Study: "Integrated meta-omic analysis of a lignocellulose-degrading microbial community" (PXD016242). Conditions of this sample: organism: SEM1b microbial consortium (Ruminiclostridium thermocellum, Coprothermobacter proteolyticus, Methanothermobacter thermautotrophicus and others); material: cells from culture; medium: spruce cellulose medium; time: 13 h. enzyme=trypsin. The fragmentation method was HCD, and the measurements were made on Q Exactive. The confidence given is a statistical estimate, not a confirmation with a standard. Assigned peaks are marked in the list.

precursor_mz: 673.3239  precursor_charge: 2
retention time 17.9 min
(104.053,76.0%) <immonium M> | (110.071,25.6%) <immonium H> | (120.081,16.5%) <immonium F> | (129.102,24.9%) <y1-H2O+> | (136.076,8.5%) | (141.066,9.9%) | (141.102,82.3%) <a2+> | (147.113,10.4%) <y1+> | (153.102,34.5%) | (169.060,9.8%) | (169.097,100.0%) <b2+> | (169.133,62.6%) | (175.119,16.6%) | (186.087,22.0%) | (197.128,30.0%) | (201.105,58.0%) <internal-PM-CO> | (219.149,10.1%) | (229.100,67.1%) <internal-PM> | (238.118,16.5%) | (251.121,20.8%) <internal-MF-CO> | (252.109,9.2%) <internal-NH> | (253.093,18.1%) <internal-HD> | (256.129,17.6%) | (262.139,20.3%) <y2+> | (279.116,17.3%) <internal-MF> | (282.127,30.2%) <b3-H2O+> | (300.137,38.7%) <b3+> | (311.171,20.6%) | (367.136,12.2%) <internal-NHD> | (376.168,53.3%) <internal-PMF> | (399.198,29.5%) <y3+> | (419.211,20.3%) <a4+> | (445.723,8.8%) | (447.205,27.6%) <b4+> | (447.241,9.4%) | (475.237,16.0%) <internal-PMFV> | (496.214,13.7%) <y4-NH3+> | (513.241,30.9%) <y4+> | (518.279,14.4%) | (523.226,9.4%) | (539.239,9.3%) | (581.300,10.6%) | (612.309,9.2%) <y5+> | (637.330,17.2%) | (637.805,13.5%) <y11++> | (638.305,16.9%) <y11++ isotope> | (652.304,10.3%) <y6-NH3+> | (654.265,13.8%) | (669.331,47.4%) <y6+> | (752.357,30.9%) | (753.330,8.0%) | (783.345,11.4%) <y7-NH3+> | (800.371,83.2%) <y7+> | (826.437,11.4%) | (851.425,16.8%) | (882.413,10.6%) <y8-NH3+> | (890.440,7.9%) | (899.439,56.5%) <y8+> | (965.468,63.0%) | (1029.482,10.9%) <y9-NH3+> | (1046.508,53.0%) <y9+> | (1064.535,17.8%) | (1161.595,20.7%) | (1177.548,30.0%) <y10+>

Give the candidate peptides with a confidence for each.
#1 APMFVMGVNHDK, probability 0.99

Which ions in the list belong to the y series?
y1, y2, y3, y4, y5, y6, y7, y8, y9, y10 and y11.

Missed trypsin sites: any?
It has none.

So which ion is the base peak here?
m/z 169.097 is identified as b2+, representing the first 2 residues (AP), charge 1+.

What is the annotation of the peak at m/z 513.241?
m/z 513.241: y4+, the last 4 residues (NHDK), charge 1+.